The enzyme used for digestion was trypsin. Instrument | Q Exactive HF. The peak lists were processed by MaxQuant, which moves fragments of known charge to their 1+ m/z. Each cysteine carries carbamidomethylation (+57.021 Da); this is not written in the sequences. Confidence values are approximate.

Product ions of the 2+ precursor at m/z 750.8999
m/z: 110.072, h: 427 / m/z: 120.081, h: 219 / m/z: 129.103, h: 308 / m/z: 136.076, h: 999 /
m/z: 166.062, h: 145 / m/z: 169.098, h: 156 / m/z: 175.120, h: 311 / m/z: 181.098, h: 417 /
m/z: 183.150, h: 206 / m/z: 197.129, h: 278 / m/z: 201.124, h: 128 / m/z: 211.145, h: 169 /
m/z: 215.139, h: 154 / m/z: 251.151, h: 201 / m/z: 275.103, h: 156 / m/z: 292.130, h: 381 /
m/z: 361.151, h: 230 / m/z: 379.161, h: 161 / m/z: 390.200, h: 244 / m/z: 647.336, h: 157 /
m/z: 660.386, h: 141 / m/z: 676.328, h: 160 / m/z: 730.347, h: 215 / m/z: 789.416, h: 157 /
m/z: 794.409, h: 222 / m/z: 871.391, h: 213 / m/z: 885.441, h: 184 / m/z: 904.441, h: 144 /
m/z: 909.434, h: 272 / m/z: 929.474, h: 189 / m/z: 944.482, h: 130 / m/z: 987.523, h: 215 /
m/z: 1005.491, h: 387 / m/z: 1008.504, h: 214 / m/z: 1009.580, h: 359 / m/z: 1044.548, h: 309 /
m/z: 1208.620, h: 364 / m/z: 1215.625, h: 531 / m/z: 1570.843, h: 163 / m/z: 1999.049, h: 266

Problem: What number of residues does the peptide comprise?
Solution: 14 residues long.

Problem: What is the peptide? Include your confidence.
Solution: LTAPLTDLAETAER [near certain, 99%]

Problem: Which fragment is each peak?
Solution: 175.120: y1, 197.129: b2-H2O, 215.139: b2, 676.328: y6, 789.416: y7, 904.441: y8, 1005.491: y9, 1215.625: y11

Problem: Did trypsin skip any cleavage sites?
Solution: It has none.

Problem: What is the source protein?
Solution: Signal transduction histidine-protein kinase/phosphatase MprB (arlS2, A0ABY3Z5H6), residues 151 to 164.